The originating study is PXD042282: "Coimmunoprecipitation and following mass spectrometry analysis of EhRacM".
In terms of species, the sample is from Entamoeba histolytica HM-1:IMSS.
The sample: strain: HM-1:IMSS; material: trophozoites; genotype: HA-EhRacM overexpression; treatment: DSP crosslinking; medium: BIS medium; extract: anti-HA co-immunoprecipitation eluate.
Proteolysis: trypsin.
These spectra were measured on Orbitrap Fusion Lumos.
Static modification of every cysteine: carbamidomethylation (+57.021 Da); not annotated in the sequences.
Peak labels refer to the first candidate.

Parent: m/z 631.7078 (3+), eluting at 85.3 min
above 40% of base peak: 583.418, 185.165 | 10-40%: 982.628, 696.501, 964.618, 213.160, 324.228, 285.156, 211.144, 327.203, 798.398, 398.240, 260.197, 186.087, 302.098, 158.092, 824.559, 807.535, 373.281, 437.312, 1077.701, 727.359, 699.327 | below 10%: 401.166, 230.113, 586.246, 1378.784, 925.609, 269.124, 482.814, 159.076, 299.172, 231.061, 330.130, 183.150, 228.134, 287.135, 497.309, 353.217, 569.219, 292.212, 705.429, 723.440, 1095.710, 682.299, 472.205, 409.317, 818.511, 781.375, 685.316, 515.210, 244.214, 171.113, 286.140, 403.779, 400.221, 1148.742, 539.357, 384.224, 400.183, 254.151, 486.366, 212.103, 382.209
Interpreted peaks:
m/z 260.20: y2 +LK
m/z 373.28: y3 +L
m/z 486.37: y4 +L
m/z 583.42: y5 +P
m/z 292.21: y5(2+)
m/z 696.50: y6 +I
m/z 824.56: y7 +Q
m/z 925.61: y8 +T
m/z 982.63: y9 +G
m/z 1095.71: y10 +L
m/z 213.16: b2 +VI
m/z 327.20: b3 +N
m/z 398.24: b4 +A
m/z 497.31: b5 +V
m/z 727.36: b7 +DD
m/z 798.40: b8 +A
m/z 807.54: y7-NH3
m/z 964.62: y9-H2O
m/z 482.81: y9-H2O(2+)
m/z 1077.70: y10-H2O
m/z 539.36: y10-H2O(2+)
m/z 1148.74: y11-H2O
m/z 1378.78: y13-H2O
m/z 781.38: b8-NH3
m/z 185.17: a2
m/z 158.09: int(NA-CO)
m/z 159.08: int(GT)
m/z 171.11: int(AV)
m/z 183.15: int(IP-CO)
m/z 186.09: int(NA)
m/z 211.14: int(IP)
m/z 212.10: int(TQ-H2O)
m/z 228.13: int(IN)
m/z 230.11: int(TQ)
m/z 231.06: int(DD)
m/z 269.12: int(GTQ-H2O)
m/z 285.16: int(NAV)
m/z 286.14: int(AVD)
m/z 287.14: int(GTQ)
m/z 299.17: int(INA)
m/z 302.10: int(DDA)
m/z 324.23: int(IPL)
m/z 330.13: int(VDD)
m/z 400.18: int(NAVD)
m/z 400.22: int(LGTQ)
m/z 401.17: int(AVDD)
m/z 437.31: int(IPLL)
Interpretation: VINAVDDALGTQIPLLLK 99%
Mods: none; Elemental formula: C86H149N21O26; Calculated mass: 1892.0983 Da; Explained intensity: 89%; Backbone bonds with an ion: 14 of 17; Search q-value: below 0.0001; Neutral mass: 1892.102 Da; Order not shown by the fragments: V1-I2, L17-K18